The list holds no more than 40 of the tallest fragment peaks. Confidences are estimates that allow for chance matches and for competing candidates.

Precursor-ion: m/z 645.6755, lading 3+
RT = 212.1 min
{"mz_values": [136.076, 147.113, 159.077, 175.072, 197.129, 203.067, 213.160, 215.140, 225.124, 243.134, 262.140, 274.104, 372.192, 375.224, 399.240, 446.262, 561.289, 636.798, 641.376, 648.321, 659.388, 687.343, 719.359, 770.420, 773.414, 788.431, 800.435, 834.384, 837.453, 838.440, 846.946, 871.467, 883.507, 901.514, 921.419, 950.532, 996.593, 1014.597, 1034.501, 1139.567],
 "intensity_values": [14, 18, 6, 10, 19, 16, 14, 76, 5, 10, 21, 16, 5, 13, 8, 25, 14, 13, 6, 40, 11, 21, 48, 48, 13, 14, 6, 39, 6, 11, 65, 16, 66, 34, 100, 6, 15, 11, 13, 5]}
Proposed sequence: EIFLRELISN(+0.98)ASDALDK, probability 99%
PTMs: deamidation on N10 | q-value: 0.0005 | Observed mass: 1934.005 Da | Residues whose order the peaks leave open: E1-I2, L4-R5
Ion assignments:
mz,ion
147.113,y1
159.077,AS internal
175.072,SN(+0.98)-CO internal
203.067,SN(+0.98) internal
215.140,a2
225.124,b2-H2O
243.134,b2
262.140,y2
274.104,SN(+0.98)A internal
372.192,b3-H2O
375.224,y3
446.262,y4
561.289,y5
641.376,b5-H2O
648.321,y6
659.388,b5
719.359,y7
770.420,b6-H2O
773.414,y14²⁺
788.431,b6
834.384,y8
838.440,y15-NH3²⁺
846.946,y15²⁺
883.507,b7-H2O
901.514,b7
921.419,y9
996.593,b8-H2O
1014.597,b8
1034.501,y10

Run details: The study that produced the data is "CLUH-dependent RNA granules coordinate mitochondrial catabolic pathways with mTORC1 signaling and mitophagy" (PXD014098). Taxon: Mus musculus. The sample: material: primary hepatocytes; genotype: liver-specific Cluh knockout. Peptides were generated by digestion with trypsin. Instrument = Q Exactive; fragmentation = HCD.